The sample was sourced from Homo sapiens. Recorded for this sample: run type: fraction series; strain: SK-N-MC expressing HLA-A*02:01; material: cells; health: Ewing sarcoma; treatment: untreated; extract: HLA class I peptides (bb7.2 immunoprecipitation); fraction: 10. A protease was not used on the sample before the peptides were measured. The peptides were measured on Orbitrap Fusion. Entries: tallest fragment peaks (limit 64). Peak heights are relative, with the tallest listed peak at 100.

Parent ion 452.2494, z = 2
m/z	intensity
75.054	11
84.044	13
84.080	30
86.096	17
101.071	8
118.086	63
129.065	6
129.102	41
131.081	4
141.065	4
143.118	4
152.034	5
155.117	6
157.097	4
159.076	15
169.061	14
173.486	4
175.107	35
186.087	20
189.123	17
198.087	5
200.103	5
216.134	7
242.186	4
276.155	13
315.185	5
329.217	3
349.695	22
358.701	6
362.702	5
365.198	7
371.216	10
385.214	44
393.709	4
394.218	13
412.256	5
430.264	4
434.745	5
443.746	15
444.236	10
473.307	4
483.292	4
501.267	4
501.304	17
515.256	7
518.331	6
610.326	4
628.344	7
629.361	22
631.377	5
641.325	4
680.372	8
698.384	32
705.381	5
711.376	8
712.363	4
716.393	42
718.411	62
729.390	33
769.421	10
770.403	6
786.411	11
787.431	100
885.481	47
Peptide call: GQSKNLTGV
Chance of being right: 99%
PTMs: none | Molecular formula: C37H66N12O14 | Monoisotopic mass: 902.4821 Da | Intensity explained: 38% | Backbone bonds with an ion: 6 of 8 | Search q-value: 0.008 | Taxon: Homo sapiens | Residues whose order the peaks leave open: G1-Q2, K4-N5
Ions assigned: immonium Q-NH3 (84.044), immonium K-NH3 (84.080), immonium L/I (86.096), immonium Q (101.071), y1 (118.086), y2-H2O (157.097), b2-NH3 (169.061), y2 (175.107), b2 (186.087), y3 (276.155), b7++ (365.198), b8++ (393.709), b5 (515.256), b6-H2O (610.326), b6 (628.344), y6 (631.377), b7-H2O (711.376), b7-NH3 (712.363), y7 (718.411), b7 (729.390), b8 (786.411)